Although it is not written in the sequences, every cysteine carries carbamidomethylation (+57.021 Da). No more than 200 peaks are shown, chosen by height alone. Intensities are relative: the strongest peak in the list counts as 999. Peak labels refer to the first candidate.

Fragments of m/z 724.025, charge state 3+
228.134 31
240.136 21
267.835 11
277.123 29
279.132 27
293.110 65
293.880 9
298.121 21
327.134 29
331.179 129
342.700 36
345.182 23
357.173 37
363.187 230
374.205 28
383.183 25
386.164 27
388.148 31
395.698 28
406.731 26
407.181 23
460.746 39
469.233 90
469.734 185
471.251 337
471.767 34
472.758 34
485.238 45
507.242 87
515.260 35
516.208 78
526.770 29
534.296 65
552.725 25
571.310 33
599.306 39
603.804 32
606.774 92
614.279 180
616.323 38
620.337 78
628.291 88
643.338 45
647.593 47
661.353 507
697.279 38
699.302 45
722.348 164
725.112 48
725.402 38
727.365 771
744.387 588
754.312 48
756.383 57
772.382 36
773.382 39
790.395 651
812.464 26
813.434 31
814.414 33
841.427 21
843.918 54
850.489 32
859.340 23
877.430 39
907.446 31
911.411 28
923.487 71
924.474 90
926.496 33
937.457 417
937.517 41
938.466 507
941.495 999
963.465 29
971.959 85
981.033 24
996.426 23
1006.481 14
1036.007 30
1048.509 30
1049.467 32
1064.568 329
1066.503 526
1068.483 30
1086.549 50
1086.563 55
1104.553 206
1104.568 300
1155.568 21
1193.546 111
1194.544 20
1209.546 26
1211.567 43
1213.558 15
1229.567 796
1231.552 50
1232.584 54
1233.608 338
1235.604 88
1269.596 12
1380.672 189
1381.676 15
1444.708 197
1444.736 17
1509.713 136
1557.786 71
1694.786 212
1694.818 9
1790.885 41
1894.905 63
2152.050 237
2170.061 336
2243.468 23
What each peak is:
mz,ion
363.19,y(3) +SEK
661.35,y(6) +QGL
331.18,y(6)²⁺
790.40,y(7) +E
395.70,y(7)²⁺
937.46,y(8) +F
469.23,y(8)²⁺
1066.50,y(9) +E
1229.57,y(10) +Y
722.35,y(11)²⁺ +K(hib)
907.45,y(14)²⁺ +QEL
971.96,y(15)²⁺ +E
1036.01,y(16)²⁺ +Q
228.13,b(2) +VQ
357.17,b(3) +E
485.24,b(4) +Q
614.28,b(5) +E
727.37,b(6) +L
941.50,b(7) +K(hib)
471.25,b(7)²⁺
1104.55,b(8) +Y
1233.61,b(9) +E
1380.67,b(10) +F
1509.71,b(11) +E
1694.79,b(13) +QG
1894.91,b(15) +LS
345.18,y(3)-H2O
643.34,y(6)-H2O
772.38,y(7)-H2O
1048.51,y(9)-H2O
1049.47,y(9)-NH3
1211.57,y(10)-H2O
606.77,y(10)-NH3²⁺
963.47,y(15)-NH3²⁺
923.49,b(7)-H2O
924.47,b(7)-NH3
1086.55,b(8)-H2O
2170.06,precursor
386.16,internal-QEQ
507.24,internal-K(hib)YE
1381.68,b(10) M+1
Interpretation: VQEQELK(hib)YEFEQGLSEK [90%]
Molecular formula: C96H148N22O35 | Calculated monoisotopic mass: 2169.0477 Da | Backbone bonds with an ion: 14 of 16 | Protein match: MICOS complex subunit Mic60 (Immt, Q8CAQ8) | Location: 499-515 | Protein's organism: Mus musculus | Precursor neutral mass: 2169.053 Da | Stretches of unproven order: Q12-G13, E16-K17

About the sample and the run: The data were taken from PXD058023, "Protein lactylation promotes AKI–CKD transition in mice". organism=Mus musculus. Conditions of this sample: material: kidney. The digest was prepared with trypsin. MS used: timsTOF Pro. Fragment peaks have been charge-reduced to 1+ wherever their charge could be determined.